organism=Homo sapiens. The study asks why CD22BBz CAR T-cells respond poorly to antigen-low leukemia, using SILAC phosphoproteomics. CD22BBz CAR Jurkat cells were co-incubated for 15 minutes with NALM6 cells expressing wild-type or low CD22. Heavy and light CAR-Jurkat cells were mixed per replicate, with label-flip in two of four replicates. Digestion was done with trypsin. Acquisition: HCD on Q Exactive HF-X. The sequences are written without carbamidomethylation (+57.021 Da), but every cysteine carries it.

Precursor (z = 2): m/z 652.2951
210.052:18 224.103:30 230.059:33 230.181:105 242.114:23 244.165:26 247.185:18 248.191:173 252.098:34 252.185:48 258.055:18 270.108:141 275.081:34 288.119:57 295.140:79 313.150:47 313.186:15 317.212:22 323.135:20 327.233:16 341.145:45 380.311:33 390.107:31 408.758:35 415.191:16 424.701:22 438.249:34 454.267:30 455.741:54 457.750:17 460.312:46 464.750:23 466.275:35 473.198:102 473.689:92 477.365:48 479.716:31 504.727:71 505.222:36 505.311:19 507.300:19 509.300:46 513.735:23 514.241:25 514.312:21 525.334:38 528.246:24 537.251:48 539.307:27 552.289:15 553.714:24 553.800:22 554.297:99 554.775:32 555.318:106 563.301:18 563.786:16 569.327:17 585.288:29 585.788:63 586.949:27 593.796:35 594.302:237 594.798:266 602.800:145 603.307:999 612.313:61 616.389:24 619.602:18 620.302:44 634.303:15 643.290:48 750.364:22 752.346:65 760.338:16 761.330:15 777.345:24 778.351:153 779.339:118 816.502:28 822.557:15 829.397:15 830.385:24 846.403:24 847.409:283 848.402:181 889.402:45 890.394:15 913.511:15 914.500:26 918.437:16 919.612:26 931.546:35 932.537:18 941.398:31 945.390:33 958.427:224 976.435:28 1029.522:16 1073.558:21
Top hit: CNDSLR(+6)HS(ph)PK(+4)
Reliability: very strong, 99%
Molecular formula: C42[13C]6H77[2H]4N18O20PS
Monoisotopic mass: 1302.5785 Da
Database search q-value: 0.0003
Protein's organism: Homo sapiens
Measured neutral mass: 1302.576 Da
Stretches of unproven order: C1-N2, S4-R6, P9-K10
Fragment ions: y2 at 248.191, y3 at 415.191, y7 at 914.500, y7 2+ at 457.750, y8 at 1029.522, b2 at 275.081, b3 at 390.107, b6 at 752.346, b7 at 889.402, y2-H2O at 230.181, y3-H3PO4 at 317.212, y4-H3PO4 at 454.267, y5-H3PO4 at 616.389, y7-H3PO4 at 816.502, y7-H3PO4 2+ at 408.758, y8-H3PO4 at 931.546, y8-H3PO4 2+ at 466.275, b2-NH3 at 258.055, b8-H3PO4 at 958.427, b8-H3PO4 2+ at 479.716, b9-H3PO4 2+ at 528.246, prec-H3PO4 2+ at 603.307, prec-H2O 2+ at 643.290